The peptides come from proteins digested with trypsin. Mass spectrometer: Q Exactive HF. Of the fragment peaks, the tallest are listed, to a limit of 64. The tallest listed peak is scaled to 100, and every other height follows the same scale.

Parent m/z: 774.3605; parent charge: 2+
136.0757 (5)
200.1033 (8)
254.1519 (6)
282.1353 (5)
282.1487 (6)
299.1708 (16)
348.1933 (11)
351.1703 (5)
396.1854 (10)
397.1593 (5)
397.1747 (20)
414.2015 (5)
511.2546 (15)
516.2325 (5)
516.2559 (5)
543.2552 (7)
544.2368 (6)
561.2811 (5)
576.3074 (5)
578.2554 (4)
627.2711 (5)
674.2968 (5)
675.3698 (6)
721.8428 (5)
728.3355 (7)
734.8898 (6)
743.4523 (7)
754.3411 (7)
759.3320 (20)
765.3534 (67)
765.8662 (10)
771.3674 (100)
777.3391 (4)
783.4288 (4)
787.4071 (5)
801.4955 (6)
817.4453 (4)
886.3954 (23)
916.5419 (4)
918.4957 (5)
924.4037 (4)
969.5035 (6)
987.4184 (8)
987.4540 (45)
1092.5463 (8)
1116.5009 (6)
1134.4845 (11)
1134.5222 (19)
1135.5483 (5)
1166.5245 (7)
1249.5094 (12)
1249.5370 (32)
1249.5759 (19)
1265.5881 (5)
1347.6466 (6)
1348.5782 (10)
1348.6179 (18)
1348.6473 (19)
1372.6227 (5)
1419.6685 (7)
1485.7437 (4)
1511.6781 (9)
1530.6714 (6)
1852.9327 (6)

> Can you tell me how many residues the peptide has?
13 residues in total.

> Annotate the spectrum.
  136.0757 Y immonium
  200.1033 b2
  282.1487 b3-NH3
  299.1708 b3
  348.1933 y3
  396.1854 b4-H2O
  397.1747 b4-NH3
  414.2015 b4
  511.2546 y4
  543.2552 b5-H2O
  544.2368 b5-NH3
  561.2811 b5
  754.3411 y6-NH3
  759.3320 b7-H2O
  765.3534 prec-H2O^2
  771.3674 y6
  777.3391 b7
  886.3954 y7
  987.4540 y8
  1116.5009 y9-H2O
  1134.5222 y9
  1249.5370 y10
  1348.6179 y11
  1419.6685 y12

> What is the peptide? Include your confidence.
QAVDFTDPYYSNK
Estimated confidence: confident, 99%

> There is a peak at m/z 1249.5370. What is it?
m/z 1249.5370 is due to y10, that is, the last 10 residues (DFTDPYYSNK), charge 1+.

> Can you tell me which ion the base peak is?
The ion y6 accounts for m/z 771.3674: the last 6 residues (PYYSNK), charge 1+.